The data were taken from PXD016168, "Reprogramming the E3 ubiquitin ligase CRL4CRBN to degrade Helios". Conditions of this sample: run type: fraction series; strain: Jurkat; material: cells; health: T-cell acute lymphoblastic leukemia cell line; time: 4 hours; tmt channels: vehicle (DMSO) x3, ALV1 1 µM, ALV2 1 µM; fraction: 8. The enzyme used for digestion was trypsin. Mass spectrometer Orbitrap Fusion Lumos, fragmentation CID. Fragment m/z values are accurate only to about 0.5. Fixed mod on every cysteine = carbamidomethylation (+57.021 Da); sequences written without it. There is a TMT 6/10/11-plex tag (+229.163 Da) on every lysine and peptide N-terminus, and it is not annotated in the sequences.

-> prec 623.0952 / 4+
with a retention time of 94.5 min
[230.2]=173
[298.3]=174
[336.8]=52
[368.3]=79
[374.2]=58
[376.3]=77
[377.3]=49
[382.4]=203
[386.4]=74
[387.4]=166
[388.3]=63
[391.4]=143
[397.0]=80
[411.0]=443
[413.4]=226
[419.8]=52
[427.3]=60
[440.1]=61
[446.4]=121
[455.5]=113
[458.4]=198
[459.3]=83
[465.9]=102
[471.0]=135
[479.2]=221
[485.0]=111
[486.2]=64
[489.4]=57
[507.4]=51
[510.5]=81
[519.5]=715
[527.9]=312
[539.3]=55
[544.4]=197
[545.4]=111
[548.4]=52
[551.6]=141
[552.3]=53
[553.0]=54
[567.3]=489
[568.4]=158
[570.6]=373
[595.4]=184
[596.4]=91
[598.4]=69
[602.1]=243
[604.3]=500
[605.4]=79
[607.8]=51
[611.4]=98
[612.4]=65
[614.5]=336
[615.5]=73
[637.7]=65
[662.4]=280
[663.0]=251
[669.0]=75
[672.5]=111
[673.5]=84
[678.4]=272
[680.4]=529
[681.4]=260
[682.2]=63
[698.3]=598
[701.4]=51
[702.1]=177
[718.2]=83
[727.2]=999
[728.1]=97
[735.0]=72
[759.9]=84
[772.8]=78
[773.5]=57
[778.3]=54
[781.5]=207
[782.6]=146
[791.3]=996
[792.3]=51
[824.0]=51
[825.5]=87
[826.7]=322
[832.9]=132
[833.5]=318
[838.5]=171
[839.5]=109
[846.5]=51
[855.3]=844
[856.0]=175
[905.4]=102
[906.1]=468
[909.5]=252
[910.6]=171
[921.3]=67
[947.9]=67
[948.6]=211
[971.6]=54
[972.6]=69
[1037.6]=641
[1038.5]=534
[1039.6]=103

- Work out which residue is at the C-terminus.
  Arginine [R].

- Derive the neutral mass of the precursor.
  Neutral mass = 4 × (m/z − 1.00728) = 2488.352 Da.

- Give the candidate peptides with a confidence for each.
  SSYLTGAWKPDTEHAVIR
Probability correct: 0.99

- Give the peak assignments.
  387.4 y3 | 458.4 y4 | 595.4 y5 | 298.3 y5++ | 825.5 y7 | 413.4 y7++ | 1037.6 y9 | 519.5 y9++ | 698.3 y10++ | 465.9 y10+++ | 791.3 y11++ | 527.9 y11+++ | 826.7 y12++ | 551.6 y12+++ | 855.3 y13++ | 570.6 y13+++ | 905.4 y14++ | 604.3 y14+++ | 567.3 b3 | 680.4 b4 | 781.5 b5 | 838.5 b6 | 909.5 b7 | 727.2 b9++ | 832.9 b11++ | 662.4 b4-H2O | 718.2 b9-H2O++ | 376.3 a2 | 539.3 a3 | 459.3 y4 isotope | 568.4 b3 isotope | 596.4 y5 isotope | 681.4 b4 isotope | 839.5 b6 isotope | 910.6 b7 isotope | 1038.5 y9 isotope

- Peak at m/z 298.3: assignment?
  mz=298.3; ion=y5++; description=the last 5 residues (HAVIR), charge 2+

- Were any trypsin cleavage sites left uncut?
  None present.

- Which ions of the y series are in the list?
  y3, y4, y5, y7, y9, y10, y11, y12, y13 and y14.

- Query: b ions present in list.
  b3, b4, b5, b6, b7, b9 and b11.